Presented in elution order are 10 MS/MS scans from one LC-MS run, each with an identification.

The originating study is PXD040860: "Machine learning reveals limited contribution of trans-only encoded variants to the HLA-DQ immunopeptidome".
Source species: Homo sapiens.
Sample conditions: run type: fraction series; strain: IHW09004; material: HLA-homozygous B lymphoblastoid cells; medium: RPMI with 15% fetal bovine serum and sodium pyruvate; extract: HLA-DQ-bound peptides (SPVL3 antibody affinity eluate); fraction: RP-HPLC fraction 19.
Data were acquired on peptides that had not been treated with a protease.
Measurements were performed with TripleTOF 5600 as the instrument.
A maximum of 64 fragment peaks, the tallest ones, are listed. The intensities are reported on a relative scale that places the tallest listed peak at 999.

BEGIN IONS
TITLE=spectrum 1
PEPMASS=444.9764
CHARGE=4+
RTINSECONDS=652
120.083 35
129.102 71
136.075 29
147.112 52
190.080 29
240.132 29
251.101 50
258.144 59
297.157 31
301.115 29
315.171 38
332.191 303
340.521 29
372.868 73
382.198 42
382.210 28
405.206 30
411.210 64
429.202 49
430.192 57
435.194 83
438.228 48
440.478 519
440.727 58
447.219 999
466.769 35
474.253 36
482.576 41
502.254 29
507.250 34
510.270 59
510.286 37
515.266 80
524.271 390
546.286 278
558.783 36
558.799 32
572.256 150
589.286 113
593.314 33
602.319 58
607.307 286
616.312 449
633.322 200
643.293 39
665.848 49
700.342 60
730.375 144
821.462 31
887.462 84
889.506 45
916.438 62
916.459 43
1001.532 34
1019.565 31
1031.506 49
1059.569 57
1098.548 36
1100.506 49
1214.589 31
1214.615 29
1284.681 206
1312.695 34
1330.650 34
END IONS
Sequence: DYRHKFSLPSVDGQK
Confidence: secure, 99%
Formula: C79H121N23O24
Calculated mass: 1775.8955 Da
Protein match: Cytokine receptor common subunit gamma (IL2RG, P31785)
Stretches of unproven order: D1-R3, F6-L8, G13-Q14
Peaks accounted for: 147.112 y1, 332.191 y3, 447.219 y4, 546.286 y5, 633.322 y6, 730.375 y7, 435.194 b3, 572.256 b4, 700.342 b5, 524.271 b8^2+, 382.198 b9^3+, 616.312 b10^2+, 411.210 b10^3+, 665.848 b11^2+, 482.576 b12^3+, 129.102 y1-H2O, 258.144 y2-NH3, 429.202 y4-H2O, 430.192 y4-NH3, 916.438 b7-H2O, 515.266 b8-H2O^2+, 1214.589 b10-NH3, 607.307 b10-H2O^2+, 251.101 a2, 440.478 p-H2O^4+, 440.727 p-NH3^4+, 301.115 int DGQ, 120.083 imm(F), 136.075 imm(Y)

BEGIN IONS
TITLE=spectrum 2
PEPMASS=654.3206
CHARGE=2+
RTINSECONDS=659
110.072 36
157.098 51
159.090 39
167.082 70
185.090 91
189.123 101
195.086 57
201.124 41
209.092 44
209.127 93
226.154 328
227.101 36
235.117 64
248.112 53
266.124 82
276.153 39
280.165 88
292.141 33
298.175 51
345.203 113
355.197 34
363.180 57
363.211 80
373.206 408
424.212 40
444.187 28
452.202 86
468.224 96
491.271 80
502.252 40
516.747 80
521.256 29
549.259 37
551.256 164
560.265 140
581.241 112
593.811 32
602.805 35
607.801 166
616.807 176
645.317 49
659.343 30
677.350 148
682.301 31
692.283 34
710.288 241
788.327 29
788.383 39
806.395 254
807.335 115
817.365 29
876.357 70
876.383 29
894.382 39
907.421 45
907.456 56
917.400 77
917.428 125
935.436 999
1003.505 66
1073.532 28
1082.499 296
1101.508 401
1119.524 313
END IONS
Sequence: KPHGAWEEPSLG
Confidence: secure, 98%
Formula: C59H86N16O18
Calculated mass: 1306.6306 Da
Protein match: B-cell receptor CD22 (CD22, P20273)
Stretches of unproven order: K1-P2, G4-A5
Peaks accounted for: 189.123 y2, 276.153 y3, 373.206 y4, 502.252 y5, 817.365 y7, 1082.499 y10, 226.154 b2, 363.211 b3, 491.271 b5, 677.350 b6, 806.395 b7, 935.436 b8, 468.224 b8^2+, 516.747 b9^2+, 1119.524 b10, 560.265 b10^2+, 616.807 b11^2+, 355.197 y4-H2O, 209.127 b2-NH3, 345.203 b3-H2O, 659.343 b6-H2O, 788.383 b7-H2O, 917.428 b8-H2O, 1101.508 b10-H2O, 551.256 b10-H2O^2+, 607.801 b11-H2O^2+, 645.317 p-H2O^2+, 157.098 int PS-CO, 167.082 int PS-H2O, 185.090 int PS, 195.086 int HG, 201.124 int SL, 209.092 int EP-H2O, 227.101 int EP, 235.117 int PH, 266.124 int HGA, 280.165 int PSL-H2O, 292.141 int PHG, 298.175 int PSL, 363.180 int PHGA, 444.187 int GAWE, 452.202 int HGAW, 549.259 int PHGAW, 110.072 imm(H), 159.090 imm(W)

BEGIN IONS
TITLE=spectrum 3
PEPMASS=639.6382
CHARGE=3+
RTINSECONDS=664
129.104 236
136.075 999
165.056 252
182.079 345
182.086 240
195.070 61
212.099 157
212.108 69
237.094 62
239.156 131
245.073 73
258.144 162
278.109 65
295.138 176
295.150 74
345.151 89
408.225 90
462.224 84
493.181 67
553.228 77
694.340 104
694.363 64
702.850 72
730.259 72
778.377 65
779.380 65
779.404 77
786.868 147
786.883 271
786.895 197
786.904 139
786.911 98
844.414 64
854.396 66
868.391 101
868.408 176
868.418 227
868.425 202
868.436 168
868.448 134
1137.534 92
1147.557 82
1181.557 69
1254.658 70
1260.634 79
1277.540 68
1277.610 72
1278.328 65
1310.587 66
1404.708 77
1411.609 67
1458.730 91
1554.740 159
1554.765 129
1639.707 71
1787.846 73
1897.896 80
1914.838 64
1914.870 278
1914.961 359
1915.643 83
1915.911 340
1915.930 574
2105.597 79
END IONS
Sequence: NPTIKKNAEFEDQGYY
Confidence: probable, 90%
Formula: C86H125N21O29
Calculated mass: 1915.8952 Da
Protein match: Interleukin-18 receptor 1 (IL18R1, Q13478)
Stretches of unproven order: N1-P2, T3-D12, Q13-G14
Peaks accounted for: 182.079 y1, 345.151 y2, 212.099 b2, 694.340 b12^2+, 786.883 b14^2+, 868.418 b15^2+, 844.414 y14-H2O^2+, 295.138 b3-H2O, 408.225 b4-H2O, 1254.658 b11-H2O, 1554.765 b14-H2O, 778.377 b14-NH3^2+, 136.075 imm(Y)

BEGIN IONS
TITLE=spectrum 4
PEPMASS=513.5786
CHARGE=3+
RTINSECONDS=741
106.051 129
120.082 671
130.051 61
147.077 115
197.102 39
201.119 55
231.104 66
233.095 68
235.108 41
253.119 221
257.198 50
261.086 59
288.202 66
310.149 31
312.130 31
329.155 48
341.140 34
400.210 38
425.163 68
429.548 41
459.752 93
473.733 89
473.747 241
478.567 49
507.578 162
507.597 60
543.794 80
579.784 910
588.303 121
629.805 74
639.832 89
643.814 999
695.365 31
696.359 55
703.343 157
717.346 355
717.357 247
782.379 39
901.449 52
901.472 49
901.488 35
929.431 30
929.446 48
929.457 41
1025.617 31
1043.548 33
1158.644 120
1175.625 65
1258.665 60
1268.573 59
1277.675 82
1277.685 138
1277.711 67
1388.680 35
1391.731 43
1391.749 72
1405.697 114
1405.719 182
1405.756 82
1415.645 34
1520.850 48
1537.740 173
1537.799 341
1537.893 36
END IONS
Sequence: GRDLNRSFPDQFS
Confidence: secure, 99%
Formula: C66H99N21O22
Calculated mass: 1537.7274 Da
Protein match: Carboxypeptidase D (CPD, O75976)
Stretches of unproven order: G1-D3, L4-S7
Peaks accounted for: 106.051 y1, 253.119 y2, 329.155 b3, 400.210 b7^2+, 473.747 b8^2+, 1043.548 b9, 579.784 b10^2+, 643.814 b11^2+, 717.346 b12^2+, 235.108 y2-H2O, 197.102 b2-NH3, 312.130 b3-NH3, 695.365 b6-NH3, 782.379 b7-NH3, 929.457 b8-NH3, 507.578 p-H2O^3+, 120.082 imm(F)

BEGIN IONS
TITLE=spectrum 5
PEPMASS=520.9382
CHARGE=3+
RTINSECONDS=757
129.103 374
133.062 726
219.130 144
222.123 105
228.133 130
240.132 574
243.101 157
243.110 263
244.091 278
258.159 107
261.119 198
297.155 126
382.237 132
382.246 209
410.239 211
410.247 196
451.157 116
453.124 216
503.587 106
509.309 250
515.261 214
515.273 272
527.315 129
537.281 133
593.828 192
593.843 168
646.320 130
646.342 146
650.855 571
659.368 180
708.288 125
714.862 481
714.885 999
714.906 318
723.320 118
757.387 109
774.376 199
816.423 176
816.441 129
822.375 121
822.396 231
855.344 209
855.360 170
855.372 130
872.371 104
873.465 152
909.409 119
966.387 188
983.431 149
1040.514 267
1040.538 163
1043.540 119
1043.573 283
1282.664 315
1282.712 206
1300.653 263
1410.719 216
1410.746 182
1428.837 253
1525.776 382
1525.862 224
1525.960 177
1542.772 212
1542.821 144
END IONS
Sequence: EKGLVQFRDLNQN
Confidence: probable, 90%
Formula: C67H109N21O22
Calculated mass: 1559.8056 Da
Protein match: V-type proton ATPase 116 kDa subunit a 2 (ATP6V0A2, Q9Y487)
Stretches of unproven order: E1-V5, Q6-D9
Peaks accounted for: 133.062 y1, 261.119 y2, 527.315 b5, 537.281 b9^2+, 593.828 b10^2+, 650.855 b11^2+, 714.885 b12^2+, 243.110 y2-H2O, 244.091 y2-NH3, 240.132 b2-H2O, 297.155 b3-H2O, 410.239 b4-H2O, 509.309 b5-H2O, 1282.712 b11-H2O, 1410.746 b12-H2O, 515.261 p-NH3^3+

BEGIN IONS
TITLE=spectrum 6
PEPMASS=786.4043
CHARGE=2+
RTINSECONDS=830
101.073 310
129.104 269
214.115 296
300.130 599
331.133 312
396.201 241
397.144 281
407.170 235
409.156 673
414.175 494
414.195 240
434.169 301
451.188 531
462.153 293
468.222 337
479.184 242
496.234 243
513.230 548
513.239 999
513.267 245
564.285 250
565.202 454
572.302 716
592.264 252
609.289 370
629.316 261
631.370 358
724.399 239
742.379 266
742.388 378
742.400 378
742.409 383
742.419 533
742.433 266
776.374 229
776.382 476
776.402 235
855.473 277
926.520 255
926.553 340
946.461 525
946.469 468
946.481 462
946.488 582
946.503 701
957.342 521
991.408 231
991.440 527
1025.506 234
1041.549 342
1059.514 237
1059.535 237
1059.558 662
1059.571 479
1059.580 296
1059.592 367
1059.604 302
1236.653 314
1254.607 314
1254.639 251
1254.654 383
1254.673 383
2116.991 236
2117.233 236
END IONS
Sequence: NGQNVIGLKDSQIAD
Confidence: probable, 90%
Formula: C65H110N20O25
Calculated mass: 1570.7951 Da
Protein match: Syntenin-1 (SDCBP, O00560)
Stretches of unproven order: N1-Q3, G7-L8, K9-Q12, I13-D15
Peaks accounted for: 776.382 y7, 946.481 y9, 1059.571 y10, 300.130 b3, 414.175 b4, 513.239 b5, 1254.639 b12, 1041.549 y10-H2O, 1254.673 y12-H2O, 397.144 b4-NH3, 609.289 b6-NH3, 1236.653 b12-H2O

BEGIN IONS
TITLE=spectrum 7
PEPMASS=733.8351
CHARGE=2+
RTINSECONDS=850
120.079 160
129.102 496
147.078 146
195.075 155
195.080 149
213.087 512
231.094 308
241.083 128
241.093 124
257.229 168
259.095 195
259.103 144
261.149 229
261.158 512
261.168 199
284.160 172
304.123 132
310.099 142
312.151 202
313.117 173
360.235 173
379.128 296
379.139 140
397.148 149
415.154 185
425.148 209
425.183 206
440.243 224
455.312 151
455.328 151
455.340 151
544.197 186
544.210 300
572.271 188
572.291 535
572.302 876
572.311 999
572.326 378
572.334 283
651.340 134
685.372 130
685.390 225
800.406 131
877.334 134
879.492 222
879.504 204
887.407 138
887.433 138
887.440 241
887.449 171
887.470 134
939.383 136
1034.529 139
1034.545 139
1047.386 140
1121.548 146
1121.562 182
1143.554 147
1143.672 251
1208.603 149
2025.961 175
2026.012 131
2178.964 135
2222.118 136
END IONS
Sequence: EESSFSDIPDVKN
Confidence: secure, 99%
Formula: C62H95N15O26
Calculated mass: 1465.6573 Da
Protein match: Volume-regulated anion channel subunit LRRC8D (LRRC8D, Q7L1W4)
Stretches of unproven order: P9-V11, K12-N13
Peaks accounted for: 261.158 y2, 572.302 y5, 685.390 y6, 800.406 y7, 887.449 y8, 1034.529 y9, 1121.548 y10, 1208.603 y11, 259.095 b2, 241.083 b2-H2O, 415.154 b4-H2O, 231.094 a2, 120.079 imm(F)

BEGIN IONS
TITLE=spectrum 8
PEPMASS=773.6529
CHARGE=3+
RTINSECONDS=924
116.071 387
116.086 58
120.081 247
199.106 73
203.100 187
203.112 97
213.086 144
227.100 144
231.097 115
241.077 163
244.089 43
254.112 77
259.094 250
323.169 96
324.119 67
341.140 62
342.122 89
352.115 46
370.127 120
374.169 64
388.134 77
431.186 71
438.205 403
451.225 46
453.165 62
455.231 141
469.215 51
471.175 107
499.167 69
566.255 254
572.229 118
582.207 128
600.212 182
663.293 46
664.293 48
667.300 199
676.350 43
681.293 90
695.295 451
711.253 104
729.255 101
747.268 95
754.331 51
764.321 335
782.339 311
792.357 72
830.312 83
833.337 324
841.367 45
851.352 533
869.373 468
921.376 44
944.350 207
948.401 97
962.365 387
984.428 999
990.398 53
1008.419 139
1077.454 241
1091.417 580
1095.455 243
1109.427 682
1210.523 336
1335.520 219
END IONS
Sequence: EEEETETNFPEPPQDQESSP
Confidence: probable, 90%
Formula: C96H139N23O44
Calculated mass: 2317.9346 Da
Protein match: B-lymphocyte antigen CD20 (MS4A1, P11836)
Stretches of unproven order: E4-E6, T7-N8, P10-E11, P12-S18
Peaks accounted for: 116.071 y1, 203.100 y2, 984.428 y9, 1210.523 y11, 259.094 b2, 388.134 b3, 747.268 b6, 962.365 b8, 1109.427 b9, 1335.520 b11, 869.373 y8-H2O, 1095.455 y10-H2O, 370.127 b3-H2O, 499.167 b4-H2O, 600.212 b5-H2O, 729.255 b6-H2O, 830.312 b7-H2O, 944.350 b8-H2O, 1091.417 b9-H2O, 231.097 a2, 323.169 int PPQ, 374.169 int FPE, 566.255 int PPQDQ, 664.293 int PEPPQD, 695.295 int PPQDQE, 120.081 imm(F)

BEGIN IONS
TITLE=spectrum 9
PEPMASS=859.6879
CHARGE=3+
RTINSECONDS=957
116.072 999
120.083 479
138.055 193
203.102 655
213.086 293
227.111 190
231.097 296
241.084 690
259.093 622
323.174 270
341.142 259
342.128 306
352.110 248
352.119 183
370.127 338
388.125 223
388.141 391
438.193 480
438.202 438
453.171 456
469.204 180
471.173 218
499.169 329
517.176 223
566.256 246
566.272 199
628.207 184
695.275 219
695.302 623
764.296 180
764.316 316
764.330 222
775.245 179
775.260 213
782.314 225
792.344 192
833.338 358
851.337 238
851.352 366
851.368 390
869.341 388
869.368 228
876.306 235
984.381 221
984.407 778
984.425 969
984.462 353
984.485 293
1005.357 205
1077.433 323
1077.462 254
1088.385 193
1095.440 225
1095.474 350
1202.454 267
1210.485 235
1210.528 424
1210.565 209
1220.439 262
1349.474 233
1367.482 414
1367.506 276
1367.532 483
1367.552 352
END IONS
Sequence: EEEEEETETNFPEPPQDQESSP
Confidence: secure, 99%
Formula: C106H153N25O50
Calculated mass: 2576.0198 Da
Protein match: B-lymphocyte antigen CD20 (MS4A1, P11836)
Stretches of unproven order: T9-N10, P12-E13, P14-S20
Peaks accounted for: 116.072 y1, 203.102 y2, 984.425 y9, 1210.528 y11, 259.093 b2, 517.176 b4, 775.260 b6, 876.306 b7, 1005.357 b8, 1220.439 b10, 1367.506 b11, 869.368 y8-H2O, 241.084 b2-H2O, 370.127 b3-H2O, 499.169 b4-H2O, 628.207 b5-H2O, 1088.385 b9-H2O, 231.097 a2, 341.142 int PQD, 469.204 int PQDQ, 566.256 int PPQDQ, 695.302 int PPQDQE, 120.083 imm(F)

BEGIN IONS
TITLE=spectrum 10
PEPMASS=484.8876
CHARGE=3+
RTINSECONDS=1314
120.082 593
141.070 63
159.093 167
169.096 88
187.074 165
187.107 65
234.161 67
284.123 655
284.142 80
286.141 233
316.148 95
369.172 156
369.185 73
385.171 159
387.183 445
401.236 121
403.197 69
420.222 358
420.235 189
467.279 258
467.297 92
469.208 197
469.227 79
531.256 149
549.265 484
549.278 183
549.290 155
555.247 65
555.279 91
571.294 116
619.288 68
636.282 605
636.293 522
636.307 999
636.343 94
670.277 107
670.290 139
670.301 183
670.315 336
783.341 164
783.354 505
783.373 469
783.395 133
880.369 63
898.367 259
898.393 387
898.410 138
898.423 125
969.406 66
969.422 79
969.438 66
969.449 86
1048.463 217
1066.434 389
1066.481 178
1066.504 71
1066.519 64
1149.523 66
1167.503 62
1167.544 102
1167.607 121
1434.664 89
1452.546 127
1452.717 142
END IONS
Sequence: WAWPEVEAPEAPA
Confidence: probable, 85%
Formula: C69H93N15O20
Calculated mass: 1451.6721 Da
Protein match: Meiotic recombination protein REC8 homolog (REC8, O95072)
Stretches of unproven order: W1-E5, V6-E7, E10-A11, P12-A13
Peaks accounted for: 187.107 y2, 387.183 y4, 555.279 y6, 783.395 y8, 670.301 b5, 898.410 b7, 969.449 b8, 1066.504 b9, 169.096 y2-H2O, 159.093 imm(W)